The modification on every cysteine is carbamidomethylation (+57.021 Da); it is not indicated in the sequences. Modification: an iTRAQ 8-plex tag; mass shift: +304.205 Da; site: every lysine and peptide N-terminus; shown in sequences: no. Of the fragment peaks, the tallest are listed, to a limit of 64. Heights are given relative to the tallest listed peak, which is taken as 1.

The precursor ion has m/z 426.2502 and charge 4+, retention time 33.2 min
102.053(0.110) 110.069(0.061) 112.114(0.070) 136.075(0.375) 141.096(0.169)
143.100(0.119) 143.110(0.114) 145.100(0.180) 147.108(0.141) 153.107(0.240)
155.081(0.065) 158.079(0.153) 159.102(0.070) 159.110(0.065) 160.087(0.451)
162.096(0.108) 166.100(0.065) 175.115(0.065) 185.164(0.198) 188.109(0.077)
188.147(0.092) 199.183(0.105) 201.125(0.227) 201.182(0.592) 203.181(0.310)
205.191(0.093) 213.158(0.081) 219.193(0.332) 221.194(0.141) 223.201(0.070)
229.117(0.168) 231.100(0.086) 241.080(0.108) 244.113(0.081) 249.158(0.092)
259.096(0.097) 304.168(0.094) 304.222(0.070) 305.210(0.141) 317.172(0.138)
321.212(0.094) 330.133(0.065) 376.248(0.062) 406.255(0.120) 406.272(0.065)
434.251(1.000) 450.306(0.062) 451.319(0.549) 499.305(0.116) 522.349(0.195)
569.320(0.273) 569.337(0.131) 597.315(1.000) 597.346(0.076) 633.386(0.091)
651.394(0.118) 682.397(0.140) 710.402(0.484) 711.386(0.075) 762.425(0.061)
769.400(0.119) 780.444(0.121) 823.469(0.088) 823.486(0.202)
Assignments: 451.32 y1 +K, 522.35 y2 +A, 651.39 y3 +E, 780.44 y4 +E, 434.25 b1 +E, 597.32 b2 +Y, 710.40 b3 +I, 823.49 b4 +L, 633.39 y3-H2O, 762.43 y4-H2O, 406.26 a1, 569.32 a2, 682.40 a3, 185.16 LV-CO internal, 201.13 VE-CO internal, 213.16 LV internal, 229.12 VE internal, 102.05 imm. E, 136.08 imm. Y, 305.21 intact tag
Putative peptide: EYILVEEAK (confidence 0.99)
Elemental formula: C64[13C]14H128N16[15N]2O23; Theoretical neutral mass: 1700.9810 Da; Share of listed intensity explained: 50%; Backbone bonds with an ion: 8 of 8; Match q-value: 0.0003; Species: Mus musculus; Residues the ladder does not order: none

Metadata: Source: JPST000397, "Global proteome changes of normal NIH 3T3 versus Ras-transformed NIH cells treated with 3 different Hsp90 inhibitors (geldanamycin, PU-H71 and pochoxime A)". The sample comes from Mus musculus. Conditions of this sample: material: cultured fibroblast cells; time: 24 h treatment; medium: DMEM with 10% fetal bovine serum; mixed in run: normal NIH-3T3 and Ras-transformed NIH-3T3 cells treated with vehicle (DMSO), geldanamycin, PU-H71 or pochoxime A. The peptides result from digestion with trypsin. The instrument in this experiment was TripleTOF 5600.